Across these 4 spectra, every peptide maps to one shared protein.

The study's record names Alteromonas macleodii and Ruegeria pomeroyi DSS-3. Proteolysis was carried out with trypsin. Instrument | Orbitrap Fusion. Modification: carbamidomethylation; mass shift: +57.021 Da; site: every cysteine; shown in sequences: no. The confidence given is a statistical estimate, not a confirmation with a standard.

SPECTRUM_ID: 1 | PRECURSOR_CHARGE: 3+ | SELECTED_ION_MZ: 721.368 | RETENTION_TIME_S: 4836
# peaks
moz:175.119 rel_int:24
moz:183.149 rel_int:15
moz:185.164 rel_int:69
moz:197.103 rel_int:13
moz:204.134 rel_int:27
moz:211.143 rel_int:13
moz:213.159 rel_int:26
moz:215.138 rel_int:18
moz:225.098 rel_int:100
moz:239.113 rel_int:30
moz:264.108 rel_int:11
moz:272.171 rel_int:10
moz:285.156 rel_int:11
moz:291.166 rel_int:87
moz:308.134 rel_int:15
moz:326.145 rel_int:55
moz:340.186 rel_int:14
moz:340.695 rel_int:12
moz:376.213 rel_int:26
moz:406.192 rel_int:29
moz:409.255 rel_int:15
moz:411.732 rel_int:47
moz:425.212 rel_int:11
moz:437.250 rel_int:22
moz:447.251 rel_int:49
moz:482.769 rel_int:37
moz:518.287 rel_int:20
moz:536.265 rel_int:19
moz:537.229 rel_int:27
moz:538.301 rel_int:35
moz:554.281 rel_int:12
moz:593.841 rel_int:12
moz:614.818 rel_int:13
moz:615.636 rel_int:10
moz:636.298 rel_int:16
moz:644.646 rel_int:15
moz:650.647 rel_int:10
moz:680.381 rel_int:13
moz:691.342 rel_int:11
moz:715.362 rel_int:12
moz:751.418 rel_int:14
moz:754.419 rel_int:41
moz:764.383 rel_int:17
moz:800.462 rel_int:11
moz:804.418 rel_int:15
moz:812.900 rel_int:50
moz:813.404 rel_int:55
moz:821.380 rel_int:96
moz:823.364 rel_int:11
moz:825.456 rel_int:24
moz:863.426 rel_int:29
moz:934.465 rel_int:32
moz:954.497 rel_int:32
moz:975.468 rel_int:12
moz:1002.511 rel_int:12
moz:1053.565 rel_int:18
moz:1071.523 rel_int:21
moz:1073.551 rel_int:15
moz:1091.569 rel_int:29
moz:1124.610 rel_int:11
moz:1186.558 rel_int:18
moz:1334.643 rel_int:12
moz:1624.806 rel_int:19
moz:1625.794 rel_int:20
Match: IVSHTPIEVDHLGQVMDSGK
Chance of being right: 99%
Peaks accounted for: 183.149 = int. PI-CO | 185.164 = a_2 | 197.103 = int. SH-CO | 204.134 = y_2 | 211.143 = int. PI | 213.159 = b_2 | 225.098 = int. SH | 239.113 = int. HT | 285.156 = int. GQV | 291.166 = y_3 | 308.134 = int. SHT-H2O | 326.145 = int. SHT | 340.186 = int. PIE | 406.192 = y_4 | 409.255 = a_4 | 425.212 = int. VSHT | 437.250 = b_4 | 536.265 = y_10++ | 537.229 = y_5 | 538.301 = b_5 | 554.281 = int. PIEVD | 614.818 = b_11++ | 636.298 = y_6 | 650.647 = y_18+++ | 691.342 = int. PIEVDH | 715.362 = p-H2O+++ | 764.383 = y_14++ | 812.900 = y_15++ | 813.404 = y_15++ iso1 | 821.380 = y_8 | 863.426 = y_16++ | 934.465 = y_9 | 975.468 = y_18++ | 1071.523 = y_10 | 1073.551 = b_10-H2O | 1091.569 = b_10 | 1186.558 = y_11 | 1624.806 = y_15
Likely interfering peptide: AARPAAAAAAAAAAVEAPQVSAPR [z=3] - 175.119 = y_1 | 272.171 = y_2 | 680.381 = b_8 | 751.418 = b_9 | 754.419 = y_7 | 825.456 = y_8 | 954.497 = y_9 | 1053.565 = y_10 | 1124.610 = y_11

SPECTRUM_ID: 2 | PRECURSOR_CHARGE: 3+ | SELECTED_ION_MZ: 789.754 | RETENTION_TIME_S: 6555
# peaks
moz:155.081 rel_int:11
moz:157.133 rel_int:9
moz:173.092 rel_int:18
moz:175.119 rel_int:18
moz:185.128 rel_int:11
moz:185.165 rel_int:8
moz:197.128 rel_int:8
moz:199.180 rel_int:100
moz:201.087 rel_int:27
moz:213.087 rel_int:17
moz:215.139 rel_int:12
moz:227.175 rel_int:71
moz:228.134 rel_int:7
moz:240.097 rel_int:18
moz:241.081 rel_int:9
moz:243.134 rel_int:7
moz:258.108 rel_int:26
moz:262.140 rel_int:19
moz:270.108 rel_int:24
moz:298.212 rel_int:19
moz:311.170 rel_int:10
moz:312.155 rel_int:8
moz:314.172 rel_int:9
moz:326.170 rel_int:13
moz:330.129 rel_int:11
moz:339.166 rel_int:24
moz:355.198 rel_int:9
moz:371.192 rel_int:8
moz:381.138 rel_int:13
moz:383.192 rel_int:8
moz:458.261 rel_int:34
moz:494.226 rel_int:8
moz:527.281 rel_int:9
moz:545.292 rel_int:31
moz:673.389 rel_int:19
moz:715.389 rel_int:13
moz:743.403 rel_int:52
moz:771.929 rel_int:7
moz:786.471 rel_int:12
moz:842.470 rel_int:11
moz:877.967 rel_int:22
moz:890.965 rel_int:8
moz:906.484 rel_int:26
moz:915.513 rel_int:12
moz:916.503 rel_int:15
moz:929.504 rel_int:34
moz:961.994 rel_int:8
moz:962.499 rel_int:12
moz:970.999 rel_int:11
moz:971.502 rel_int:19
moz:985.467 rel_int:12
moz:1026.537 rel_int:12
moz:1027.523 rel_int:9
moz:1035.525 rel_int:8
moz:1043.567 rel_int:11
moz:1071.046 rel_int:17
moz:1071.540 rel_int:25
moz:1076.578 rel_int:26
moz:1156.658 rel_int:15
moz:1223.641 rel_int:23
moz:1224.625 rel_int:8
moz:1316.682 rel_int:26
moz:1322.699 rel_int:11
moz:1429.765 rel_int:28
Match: LLAEEGPDILCLQEIKSPVDK
Chance of being right: 99%
Peaks accounted for: 155.081 = int. GP | 157.133 = int. LA-CO | 173.092 = int. AE-CO | 185.128 = int. LA | 197.128 = int. PV | 199.180 = a_2 | 201.087 = int. AE | 213.087 = int. PD | 215.139 = int. EI-CO | 227.175 = b_2 | 240.097 = int. QE-H2O | 243.134 = int. EI | 258.108 = int. QE | 262.140 = y_2 | 270.108 = int. GPD | 298.212 = b_3 | 312.155 = int. PVD | 314.172 = int. LAE | 326.170 = int. PDI | 330.129 = int. AEE | 371.192 = int. LQE | 383.192 = int. GPDI | 458.261 = y_4 | 527.281 = y_5-H2O | 545.292 = y_5 | 673.389 = y_6 | 715.389 = y_12++ | 771.929 = y_13++ | 786.471 = y_7 | 877.967 = y_15++ | 906.484 = y_16++ | 915.513 = y_8 | 961.994 = y_17-H2O++ | 962.499 = y_17-NH3++ | 970.999 = y_17++ | 971.502 = y_17++ iso1 | 1026.537 = y_9-NH3 | 1035.525 = y_18++ | 1043.567 = y_9 | 1071.046 = y_19++ | 1071.540 = y_19++ iso1 | 1156.658 = y_10 | 1316.682 = y_11 | 1429.765 = y_12

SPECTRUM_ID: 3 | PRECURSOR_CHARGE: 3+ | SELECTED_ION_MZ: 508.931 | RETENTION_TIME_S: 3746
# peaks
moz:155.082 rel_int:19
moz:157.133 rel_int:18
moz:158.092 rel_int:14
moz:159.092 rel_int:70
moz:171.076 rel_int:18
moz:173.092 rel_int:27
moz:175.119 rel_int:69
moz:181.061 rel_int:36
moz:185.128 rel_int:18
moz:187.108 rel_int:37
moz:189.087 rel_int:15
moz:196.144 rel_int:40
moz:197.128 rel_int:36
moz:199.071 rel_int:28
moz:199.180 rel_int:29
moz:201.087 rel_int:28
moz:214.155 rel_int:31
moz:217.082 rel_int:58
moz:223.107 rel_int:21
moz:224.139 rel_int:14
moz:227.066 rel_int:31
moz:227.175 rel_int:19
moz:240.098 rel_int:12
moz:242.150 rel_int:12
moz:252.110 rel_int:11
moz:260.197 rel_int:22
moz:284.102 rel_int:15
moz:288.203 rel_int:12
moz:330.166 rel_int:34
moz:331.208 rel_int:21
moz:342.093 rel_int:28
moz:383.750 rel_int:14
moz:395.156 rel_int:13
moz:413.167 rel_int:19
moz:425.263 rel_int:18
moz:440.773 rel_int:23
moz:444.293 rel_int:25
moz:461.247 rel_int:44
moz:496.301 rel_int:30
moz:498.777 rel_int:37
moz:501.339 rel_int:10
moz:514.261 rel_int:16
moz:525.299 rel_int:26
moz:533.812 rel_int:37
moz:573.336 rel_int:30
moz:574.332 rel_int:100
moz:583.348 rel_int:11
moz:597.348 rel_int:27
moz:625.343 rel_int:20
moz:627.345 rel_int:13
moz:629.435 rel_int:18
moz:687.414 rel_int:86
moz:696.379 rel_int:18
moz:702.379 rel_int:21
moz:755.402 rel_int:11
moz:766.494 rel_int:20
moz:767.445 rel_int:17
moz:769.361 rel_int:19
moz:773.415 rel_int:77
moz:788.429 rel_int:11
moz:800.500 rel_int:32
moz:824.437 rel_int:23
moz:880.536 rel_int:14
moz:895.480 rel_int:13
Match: EDDVWNHKQLLK
Chance of being right: 99%
Peaks accounted for: 159.092 = Imm-W | 217.082 = a_2 | 227.066 = b_2-H2O | 260.197 = y_2 | 342.093 = b_3-H2O | 383.750 = y_6++ | 440.773 = y_7++ | 501.339 = y_4 | 525.299 = y_8-NH3++ | 533.812 = y_8++ | 583.348 = y_9++ | 629.435 = y_5 | 766.494 = y_6 | 880.536 = y_7

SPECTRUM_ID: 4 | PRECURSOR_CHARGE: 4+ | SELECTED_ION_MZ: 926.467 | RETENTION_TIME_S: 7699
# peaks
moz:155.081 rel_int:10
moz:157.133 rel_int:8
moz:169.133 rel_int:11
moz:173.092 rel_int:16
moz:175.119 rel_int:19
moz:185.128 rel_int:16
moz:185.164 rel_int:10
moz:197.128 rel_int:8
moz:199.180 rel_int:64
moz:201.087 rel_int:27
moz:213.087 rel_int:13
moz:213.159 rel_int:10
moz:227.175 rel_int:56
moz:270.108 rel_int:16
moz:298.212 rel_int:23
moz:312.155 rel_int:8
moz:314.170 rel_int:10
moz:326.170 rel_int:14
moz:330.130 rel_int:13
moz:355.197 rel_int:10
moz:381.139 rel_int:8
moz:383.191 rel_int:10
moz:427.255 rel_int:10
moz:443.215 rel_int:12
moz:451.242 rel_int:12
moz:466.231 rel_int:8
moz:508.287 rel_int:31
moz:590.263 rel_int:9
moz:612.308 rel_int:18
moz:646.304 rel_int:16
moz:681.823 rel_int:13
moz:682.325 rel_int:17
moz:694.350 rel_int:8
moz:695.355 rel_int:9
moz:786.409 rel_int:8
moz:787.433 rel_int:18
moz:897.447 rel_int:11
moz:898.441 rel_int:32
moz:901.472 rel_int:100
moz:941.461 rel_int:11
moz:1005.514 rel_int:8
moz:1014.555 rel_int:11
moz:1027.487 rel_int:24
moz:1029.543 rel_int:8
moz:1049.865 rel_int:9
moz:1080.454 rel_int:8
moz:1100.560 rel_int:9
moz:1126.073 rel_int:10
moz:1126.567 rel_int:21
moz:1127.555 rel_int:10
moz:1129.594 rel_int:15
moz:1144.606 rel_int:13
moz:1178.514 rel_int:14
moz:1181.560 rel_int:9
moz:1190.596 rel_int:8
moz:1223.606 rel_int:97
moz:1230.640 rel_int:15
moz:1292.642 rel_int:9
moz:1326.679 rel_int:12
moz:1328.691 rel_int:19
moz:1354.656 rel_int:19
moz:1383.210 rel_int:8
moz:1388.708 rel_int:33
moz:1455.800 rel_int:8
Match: LLAEEGPDILCLQEIKSPVDKMPVEGFADLGYR
Chance of being right: 90%
Peaks accounted for: 155.081 = int. GP | 157.133 = int. LA-CO | 169.133 = int. PV-CO | 173.092 = int. AE-CO | 175.119 = y_1 | 185.128 = int. LA | 197.128 = int. PV | 199.180 = a_2 | 201.087 = int. AE | 213.087 = int. PD | 227.175 = b_2 | 270.108 = int. GPD | 298.212 = b_3 | 312.155 = int. PVD | 314.170 = int. LAE | 326.170 = int. PDI | 330.130 = int. AEE | 383.191 = int. GPDI | 427.255 = b_4 | 443.215 = int. LAEE | 508.287 = y_4 | 612.308 = y_11++ | 694.350 = y_6 | 897.447 = y_16++ | 898.441 = y_8 | 1027.487 = y_9 | 1049.865 = y_28+++ | 1126.073 = y_20++ | 1126.567 = y_20++ iso1 | 1223.606 = y_11 | 1354.656 = y_12 | 1383.210 = y_24++

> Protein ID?
Exodeoxyribonuclease III, putative (SPO3425, Q5LMY7, Ruegeria pomeroyi).

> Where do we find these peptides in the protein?
LLAEEGPDILCLQEIKSPVDK (23-43), LLAEEGPDILCLQEIKSPVDKMPVEGFADLGYR (23-55), EDDVWNHKQLLK (157-168), IVSHTPIEVDHLGQVMDSGK (169-188).

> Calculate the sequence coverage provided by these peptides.
They cover 65 of 262 residues (25%).